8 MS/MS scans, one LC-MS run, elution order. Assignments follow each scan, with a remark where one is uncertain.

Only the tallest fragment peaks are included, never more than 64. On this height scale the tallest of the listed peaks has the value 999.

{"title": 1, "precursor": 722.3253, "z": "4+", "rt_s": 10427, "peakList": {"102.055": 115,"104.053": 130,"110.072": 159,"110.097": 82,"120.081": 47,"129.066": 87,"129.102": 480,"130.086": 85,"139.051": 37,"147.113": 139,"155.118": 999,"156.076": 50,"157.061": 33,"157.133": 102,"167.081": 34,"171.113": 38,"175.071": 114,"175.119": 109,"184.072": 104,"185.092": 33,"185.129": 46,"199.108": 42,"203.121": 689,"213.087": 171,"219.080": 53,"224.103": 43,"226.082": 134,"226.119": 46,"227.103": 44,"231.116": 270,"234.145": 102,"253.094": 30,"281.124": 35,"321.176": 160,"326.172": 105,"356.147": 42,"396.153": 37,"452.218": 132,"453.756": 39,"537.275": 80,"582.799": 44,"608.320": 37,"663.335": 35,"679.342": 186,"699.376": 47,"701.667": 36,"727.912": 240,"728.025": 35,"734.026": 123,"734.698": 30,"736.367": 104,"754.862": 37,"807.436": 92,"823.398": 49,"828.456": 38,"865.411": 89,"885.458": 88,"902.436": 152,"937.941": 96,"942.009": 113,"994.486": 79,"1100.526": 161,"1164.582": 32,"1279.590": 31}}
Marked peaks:
mz,ion
147.113,y(1)+ +K
234.145,y(2)+ +S
321.176,y(3)+ +S
452.218,y(4)+ +M
679.342,y(6)+ +NI
807.436,y(7)+ +K
453.756,y(8)++ +V
1164.582,y(10)+ +EE
582.799,y(10)++
754.862,y(14)++
823.398,y(15)++ +H
902.436,y(17)++ +GT
937.941,y(18)++ +A
994.486,y(19)++ +L
663.335,y(19)+++
701.667,y(20)+++ +D
1100.526,y(21)++ +P
734.026,y(21)+++
231.116,b(2)+ +VM
129.102,y(1)-H2O+
130.086,y(1)-NH3+
865.411,y(16)-NH3++
1279.590,b(13)-H3PO4+
203.121,a(2)+
129.066,AG internal
157.061,SS-H2O internal
157.133,LA-CO internal
175.071,SS internal
185.092,PD-CO internal
185.129,LA internal
213.087,PD internal
219.080,MS internal
326.172,PDL internal
102.055,imm E
104.053,imm M
110.072,imm H
Proposed peptide: VMSS(+79.97)SNPDLAGTHSAADEEVKNIMSSK picked at isotope +1
Probability correct: 0.40
Next best: VMS(+79.97)SSNPDLAGTHSAADEEVKNIMSSK picked at isotope +1 - 0.30; VMSSS(+79.97)NPDLAGTHSAADEEVKNIMSSK picked at isotope +1 - 0.25

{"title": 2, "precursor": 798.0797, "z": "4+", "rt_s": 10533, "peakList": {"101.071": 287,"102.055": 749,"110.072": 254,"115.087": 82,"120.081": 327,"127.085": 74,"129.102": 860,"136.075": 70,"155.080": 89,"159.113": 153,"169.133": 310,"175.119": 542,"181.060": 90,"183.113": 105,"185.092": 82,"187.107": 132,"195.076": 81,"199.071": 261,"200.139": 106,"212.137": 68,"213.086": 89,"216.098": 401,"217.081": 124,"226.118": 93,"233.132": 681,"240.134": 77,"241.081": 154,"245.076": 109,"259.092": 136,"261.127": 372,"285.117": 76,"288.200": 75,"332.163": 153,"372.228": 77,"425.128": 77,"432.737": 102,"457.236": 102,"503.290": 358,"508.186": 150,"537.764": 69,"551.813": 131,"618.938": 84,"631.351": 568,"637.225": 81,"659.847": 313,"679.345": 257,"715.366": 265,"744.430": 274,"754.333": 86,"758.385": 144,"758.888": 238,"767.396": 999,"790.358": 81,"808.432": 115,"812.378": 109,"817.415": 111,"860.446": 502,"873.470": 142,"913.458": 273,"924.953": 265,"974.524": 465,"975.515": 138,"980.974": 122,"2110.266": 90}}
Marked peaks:
mz,ion
175.119,y(1)+ +R
288.200,y(2)+ +L
503.290,y(4)+ +NT
631.351,y(5)+ +Q
744.430,y(6)+ +L
873.470,y(7)+ +E
974.524,y(8)+ +T
551.813,y(9)++ +K
659.847,y(11)++ +TD
767.396,y(13)++ +SQ
860.446,y(15)++ +SV
924.953,y(16)++ +E
261.127,b(2)+ +M(+15.99)L
332.163,b(3)+ +A
372.228,y(3)-NH3+
715.366,y(12)-NH3++
758.385,y(13)-H2O++
758.888,y(13)-NH3++
980.974,y(17)-NH3++
233.132,a(2)+
159.113,SV-CO internal
187.107,SV internal
199.071,ES-H2O internal
216.098,SQ internal
217.081,ES internal
241.081,EE-H2O internal
245.076,DE internal
259.092,EE internal
457.236,LQNT internal
101.071,imm Q
102.055,imm E
Proposed peptide: M(+15.99)LAES(+79.97)DES(+79.97)GDEESVSQTDKTELQNTLR picked at isotope +1
Probability correct: 0.98
Elemental formula: C120H200N34O61P2S; Intensity explained: 66%

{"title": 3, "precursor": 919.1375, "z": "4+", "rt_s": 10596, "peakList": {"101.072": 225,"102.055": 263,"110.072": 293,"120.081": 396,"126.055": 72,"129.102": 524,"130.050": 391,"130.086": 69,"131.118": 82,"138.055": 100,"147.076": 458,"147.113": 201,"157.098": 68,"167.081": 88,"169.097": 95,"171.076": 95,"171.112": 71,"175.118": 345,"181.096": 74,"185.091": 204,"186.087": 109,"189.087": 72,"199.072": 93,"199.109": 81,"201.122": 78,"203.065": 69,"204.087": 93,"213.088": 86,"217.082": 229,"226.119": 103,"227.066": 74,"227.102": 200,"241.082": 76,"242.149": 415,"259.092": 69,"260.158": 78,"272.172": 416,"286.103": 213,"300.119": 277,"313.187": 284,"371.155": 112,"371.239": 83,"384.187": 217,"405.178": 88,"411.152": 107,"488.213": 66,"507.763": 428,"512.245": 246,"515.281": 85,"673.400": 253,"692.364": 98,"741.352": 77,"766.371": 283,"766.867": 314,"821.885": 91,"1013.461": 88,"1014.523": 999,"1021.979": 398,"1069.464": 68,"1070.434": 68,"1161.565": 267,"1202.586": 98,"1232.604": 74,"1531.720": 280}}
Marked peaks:
mz,ion
175.118,y(1)+ +R
272.172,y(2)+ +P
371.239,y(3)+ +V
673.400,y(6)+ +SSK
1014.523,y(9)+ +PED
507.763,y(9)++
1232.604,y(11)+ +AF
1531.720,y(14)+ +PSD
766.371,y(14)++
1021.979,y(19)++
217.082,b(2)+ +TD
821.885,y(15)-NH3++
1013.461,y(19)-NH3++
199.072,b(2)-H2O+
286.103,b(3)-H3PO4+
189.087,a(2)+
300.119,PSD internal
371.155,PSDA internal
384.187,PTGQ internal
512.245,PTGQQ internal
101.072,imm Q
102.055,imm E
120.081,imm F
766.867,y(14)++ isotope
Proposed peptide: TDS(+79.97)FSSMTSDSDTTSPTGQQPSDAFPEDSSKVPR picked at isotope +1
Probability correct: 0.20
Next best: TDSFSSMTSDSDTTS(+79.97)PTGQQPSDAFPEDSSKVPR picked at isotope +1 - 0.20; TDSFSS(+79.97)MTSDSDTTSPTGQQPSDAFPEDSSKVPR picked at isotope +1 - 0.10; TDSFS(+79.97)SMTSDSDTTSPTGQQPSDAFPEDSSKVPR picked at isotope +1 - 0.10; something unlisted - 0.40

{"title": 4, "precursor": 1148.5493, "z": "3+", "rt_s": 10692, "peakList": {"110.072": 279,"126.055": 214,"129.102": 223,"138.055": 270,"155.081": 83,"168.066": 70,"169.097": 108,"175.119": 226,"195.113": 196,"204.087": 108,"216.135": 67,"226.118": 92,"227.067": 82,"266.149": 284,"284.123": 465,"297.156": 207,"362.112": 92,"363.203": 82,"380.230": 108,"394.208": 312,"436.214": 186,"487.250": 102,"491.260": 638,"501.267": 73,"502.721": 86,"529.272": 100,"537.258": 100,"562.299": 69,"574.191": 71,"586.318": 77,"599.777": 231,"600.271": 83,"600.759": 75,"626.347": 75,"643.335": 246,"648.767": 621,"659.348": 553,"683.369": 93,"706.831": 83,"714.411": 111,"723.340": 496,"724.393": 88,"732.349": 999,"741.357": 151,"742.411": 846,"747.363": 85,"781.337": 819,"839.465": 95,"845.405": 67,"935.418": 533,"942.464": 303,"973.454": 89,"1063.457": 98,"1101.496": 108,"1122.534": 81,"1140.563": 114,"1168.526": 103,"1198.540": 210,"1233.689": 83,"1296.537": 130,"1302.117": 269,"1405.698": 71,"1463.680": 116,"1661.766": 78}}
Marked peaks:
mz,ion
175.119,y(1)+ +R
436.214,y(4)+ +SSS
537.258,y(5)+ +T
723.340,y(6)+ +W
935.418,y(8)+ +PD
1296.537,y(11)+ +PPS(+79.97)
648.767,y(11)++
781.337,y(14)++ +PPA
216.135,b(2)+ +SK
487.250,b(5)+ +EAA
586.318,b(6)+ +V
643.335,b(7)+ +G
742.411,b(8)+ +V
839.465,b(9)+ +P
502.721,y(9)-H3PO4++
1101.496,y(10)-H3PO4+
1198.540,y(11)-H3PO4+
599.777,y(11)-H3PO4++
1463.680,y(14)-H3PO4+
732.349,y(14)-H3PO4++
1661.766,y(16)-H3PO4+
1302.117,y(26)-H3PO4++
724.393,b(8)-H2O+
714.411,a(8)+
155.081,PG internal
169.097,PA internal
195.113,PP internal
226.118,QP internal
266.149,PPA internal
284.123,PGE internal
297.156,PAQ internal
362.112,PPS(+79.97) internal
363.203,PPPA internal
394.208,PPAQ internal
491.260,PPPAQ internal
562.299,PPAQPA internal
574.191,PPS(+79.97)PD internal
Proposed peptide: SKEAAVGVPPPAQPAPGEPTPPAPPS(+79.97)PDWTSSSR picked at isotope +1
Probability correct: 0.90
Elemental formula: C149H229N40O52P; Intensity explained: 72%

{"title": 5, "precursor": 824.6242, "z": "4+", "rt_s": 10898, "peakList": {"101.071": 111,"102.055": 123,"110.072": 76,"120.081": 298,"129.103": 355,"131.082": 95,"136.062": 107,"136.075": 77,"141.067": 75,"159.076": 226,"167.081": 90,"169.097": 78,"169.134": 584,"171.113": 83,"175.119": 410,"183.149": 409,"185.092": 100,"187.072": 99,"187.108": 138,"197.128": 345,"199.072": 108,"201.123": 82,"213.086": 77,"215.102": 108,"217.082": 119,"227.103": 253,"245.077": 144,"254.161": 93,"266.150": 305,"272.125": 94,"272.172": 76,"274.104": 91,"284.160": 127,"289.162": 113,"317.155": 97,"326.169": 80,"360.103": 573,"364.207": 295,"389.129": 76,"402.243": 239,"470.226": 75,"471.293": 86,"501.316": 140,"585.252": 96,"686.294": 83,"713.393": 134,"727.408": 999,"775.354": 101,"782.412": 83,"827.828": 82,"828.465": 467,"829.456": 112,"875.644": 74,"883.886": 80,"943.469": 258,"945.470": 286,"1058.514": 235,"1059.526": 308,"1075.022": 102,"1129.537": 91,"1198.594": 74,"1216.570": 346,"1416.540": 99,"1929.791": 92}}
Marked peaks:
mz,ion
175.119,y(1)+ +R
289.162,y(2)+ +N
402.243,y(3)+ +L
501.316,y(4)+ +V
727.408,y(6)+ +PE
364.207,y(6)++
828.465,y(7)+ +T
943.469,y(8)+ +D
1058.514,y(9)+ +D
1129.537,y(10)+ +A
1216.570,y(11)+ +S
215.102,b(2)+ +VD
272.125,b(3)+ +G
827.828,b(16)-H2O++
187.108,a(2)+
266.150,PVS-H2O internal
274.104,SAD internal
284.160,PVS internal
326.169,PEV internal
389.129,SADD internal
470.226,PVSAD internal
585.252,PVSADD internal
102.055,imm E
1059.526,y(9)+ isotope
Proposed peptide: VDGETAS(+79.97)DSESRAESAPLPVSADDTPEVLNR picked at isotope +1
Probability correct: 0.25
Next best: VDGET(+79.97)ASDSESRAESAPLPVSADDTPEVLNR picked at isotope +1 - 0.20; VDGETASDSESRAES(+79.97)APLPVSADDTPEVLNR picked at isotope +1 - 0.15; VDGETASDS(+79.97)ESRAESAPLPVSADDTPEVLNR picked at isotope +1 - 0.15; something unlisted - 0.25

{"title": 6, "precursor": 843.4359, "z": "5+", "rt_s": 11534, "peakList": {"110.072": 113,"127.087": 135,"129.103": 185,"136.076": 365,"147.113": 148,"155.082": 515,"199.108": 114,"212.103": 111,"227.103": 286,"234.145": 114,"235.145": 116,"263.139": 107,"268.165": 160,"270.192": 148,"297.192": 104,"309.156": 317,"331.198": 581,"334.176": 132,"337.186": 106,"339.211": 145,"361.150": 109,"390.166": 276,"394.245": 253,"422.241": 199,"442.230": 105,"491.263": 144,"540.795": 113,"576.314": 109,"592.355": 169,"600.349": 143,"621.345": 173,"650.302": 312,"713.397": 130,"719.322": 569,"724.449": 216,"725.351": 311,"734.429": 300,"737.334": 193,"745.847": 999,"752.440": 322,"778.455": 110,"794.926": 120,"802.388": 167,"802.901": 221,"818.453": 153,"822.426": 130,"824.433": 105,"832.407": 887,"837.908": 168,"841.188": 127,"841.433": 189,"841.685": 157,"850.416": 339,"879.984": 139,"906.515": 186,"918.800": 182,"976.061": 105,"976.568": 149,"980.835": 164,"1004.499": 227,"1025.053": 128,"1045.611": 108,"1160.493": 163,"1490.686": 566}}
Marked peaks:
mz,ion
147.113,y(1)+ +K
234.145,y(2)+ +S
331.198,y(3)+ +P
725.351,y(6)+ +HQE
824.433,y(7)+ +V
1490.686,y(13)+
745.847,y(13)++
802.388,y(14)++ +L
837.908,y(15)++ +A
918.800,y(24)+++
980.835,y(26)+++ +SV
270.192,b(2)+ +RL
650.302,b(5)+ +S(+79.97)NV
737.334,b(6)+ +S
850.416,b(7)+ +L
1004.499,b(9)+ +PG
1025.053,b(19)++
129.103,y(1)-H2O+
442.230,y(4)-H2O+
127.087,b(2)-NH3++
339.211,b(3)-H3PO4+
719.322,b(6)-H2O+
752.440,b(7)-H3PO4+
832.407,b(7)-H2O+
906.515,b(9)-H3PO4+
976.061,b(19)-H3PO4++
822.426,a(7)+
155.082,PG internal
199.108,PE-CO internal
212.103,GPG internal
227.103,PE internal
235.145,YV-CO internal
263.139,YV internal
268.165,LPG internal
309.156,PGPG internal
334.176,YVA internal
390.166,PEY internal
422.241,PGPGL internal
592.355,PRPLQ internal
110.072,imm H
136.076,imm Y
976.568,b(19)-H3PO4++ isotope
Proposed peptide: RLS(+79.97)NVSLPGPGLSVPRPLQPEYVALPSEESHVHQEPSK picked at isotope +2
Probability correct: 0.90
Elemental formula: C183H293N52O60P; Intensity explained: 76%

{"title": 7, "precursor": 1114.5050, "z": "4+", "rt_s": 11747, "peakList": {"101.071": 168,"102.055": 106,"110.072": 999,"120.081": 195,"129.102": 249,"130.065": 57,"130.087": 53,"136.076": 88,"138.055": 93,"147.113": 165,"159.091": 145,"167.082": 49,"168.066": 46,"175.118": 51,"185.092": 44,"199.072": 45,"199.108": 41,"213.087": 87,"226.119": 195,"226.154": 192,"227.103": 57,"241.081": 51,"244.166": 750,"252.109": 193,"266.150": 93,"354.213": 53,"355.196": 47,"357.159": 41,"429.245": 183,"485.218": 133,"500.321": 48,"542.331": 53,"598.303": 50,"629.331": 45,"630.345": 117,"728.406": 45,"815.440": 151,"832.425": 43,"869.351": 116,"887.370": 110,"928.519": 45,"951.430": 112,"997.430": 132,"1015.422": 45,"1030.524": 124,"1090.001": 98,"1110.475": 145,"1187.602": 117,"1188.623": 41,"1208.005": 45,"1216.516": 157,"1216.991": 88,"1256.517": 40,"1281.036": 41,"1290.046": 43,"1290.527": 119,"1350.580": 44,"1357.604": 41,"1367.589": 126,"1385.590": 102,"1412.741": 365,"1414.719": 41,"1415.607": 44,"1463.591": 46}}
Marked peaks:
mz,ion
147.113,y(1)+ +K
244.166,y(2)+ +P
429.245,y(4)+ +GQ
542.331,y(5)+ +L
728.406,y(6)+ +W
815.440,y(7)+ +S
928.519,y(8)+ +I
1187.602,y(10)+ +MQ
1412.741,y(12)+ +PQ
832.425,y(14)++ +HN
887.370,b(8)+
1015.422,b(9)+ +Q
1385.590,b(12)+ +IQE
1208.005,b(21)++
129.102,y(1)-H2O+
130.087,y(1)-NH3+
226.154,y(2)-H2O+
354.213,y(3)-H2O+
355.196,y(3)-NH3+
869.351,b(8)-H2O+
997.430,b(9)-H2O+
1367.589,b(12)-H2O+
1110.475,b(20)-H3PO4++
1216.516,b(22)-H3PO4++
1290.046,b(23)-H3PO4++
102.055,a(1)+
185.092,PD-CO internal
199.108,EP-CO internal
213.087,PD internal
226.119,PQ internal
227.103,EP internal
252.109,HN internal
357.159,PQM internal
485.218,PQMQ internal
598.303,PQMQI internal
101.071,imm Q
110.072,imm H
120.081,imm F
159.091,imm W
Proposed peptide: ENSRPMGDQIQEPES(+79.97)EHGSEPDFLHNPQMQISWLGQPK picked at isotope +2
Probability correct: 0.45
Next best: ENSRPMGDQIQEPESEHGS(+79.97)EPDFLHNPQMQISWLGQPK picked at isotope +2 - 0.40

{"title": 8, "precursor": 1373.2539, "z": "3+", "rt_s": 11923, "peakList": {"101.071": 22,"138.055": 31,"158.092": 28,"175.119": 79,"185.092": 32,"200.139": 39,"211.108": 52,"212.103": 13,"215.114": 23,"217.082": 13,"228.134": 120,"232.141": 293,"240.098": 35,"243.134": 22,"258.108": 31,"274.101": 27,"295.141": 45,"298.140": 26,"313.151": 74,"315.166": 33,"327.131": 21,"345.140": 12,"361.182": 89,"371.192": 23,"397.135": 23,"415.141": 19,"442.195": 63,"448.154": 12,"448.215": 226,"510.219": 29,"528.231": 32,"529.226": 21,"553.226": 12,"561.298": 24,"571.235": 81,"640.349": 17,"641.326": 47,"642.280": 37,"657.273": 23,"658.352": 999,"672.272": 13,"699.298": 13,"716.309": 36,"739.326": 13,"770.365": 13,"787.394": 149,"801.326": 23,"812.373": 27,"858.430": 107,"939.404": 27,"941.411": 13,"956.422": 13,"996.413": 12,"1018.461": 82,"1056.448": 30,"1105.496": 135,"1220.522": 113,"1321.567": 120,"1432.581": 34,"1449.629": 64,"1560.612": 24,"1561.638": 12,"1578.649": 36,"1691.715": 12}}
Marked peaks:
mz,ion
175.119,y(1)+ +R
232.141,y(2)+ +G
361.182,y(3)+ +E
448.215,y(4)+ +S
561.298,y(5)+ +L
658.352,y(6)+ +P
787.394,y(7)+ +E
858.430,y(8)+ +A
1018.461,y(9)+ +C(+57.02)
1105.496,y(10)+ +S
1220.522,y(11)+ +D
1321.567,y(12)+ +T
1449.629,y(13)+ +Q
228.134,b(2)+ +NL
315.166,b(3)+ +S
956.422,b(9)+
158.092,y(1)-NH3+
215.114,y(2)-NH3+
641.326,y(6)-NH3+
770.365,y(7)-NH3+
716.309,y(13)-H2O++
1561.638,y(14)-NH3+
211.108,b(2)-NH3+
298.140,b(3)-NH3+
739.326,b(7)-NH3+
939.404,b(9)-NH3+
200.139,a(2)+
185.092,SP internal
217.082,DT internal
240.098,QE-H2O internal
243.134,LE internal
258.108,QE internal
274.101,SGE internal
295.141,PSQ-H2O internal
313.151,PSQ internal
327.131,SQE-H2O internal
345.140,SQE internal
371.192,LEQ internal
442.195,PSQE internal
571.235,PSQEE internal
101.071,imm Q
Proposed peptide: NLSPSQEEAGLEDGVSGEIS(+79.97)DTELEQTDSC(+57.02)AEPLSEGR picked at isotope +2
Probability correct: 0.35
Next best: NLSPSQEEAGLEDGVS(+79.97)GEISDTELEQTDSC(+57.02)AEPLSEGR picked at isotope +2 - 0.35; NLSPSQEEAGLEDGVSGEISDT(+79.97)ELEQTDSC(+57.02)AEPLSEGR picked at isotope +2 - 0.20

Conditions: Sample origin: Homo sapiens. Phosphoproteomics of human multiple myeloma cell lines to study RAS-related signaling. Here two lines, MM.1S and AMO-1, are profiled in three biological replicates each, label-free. Conditions of this sample: health: multiple myeloma; strain: MM.1S; extract: phosphopeptide enrichment (Fe3+-IMAC). Proteins were digested with trypsin. MS instrument: Q Exactive Plus | fragmentation: HCD.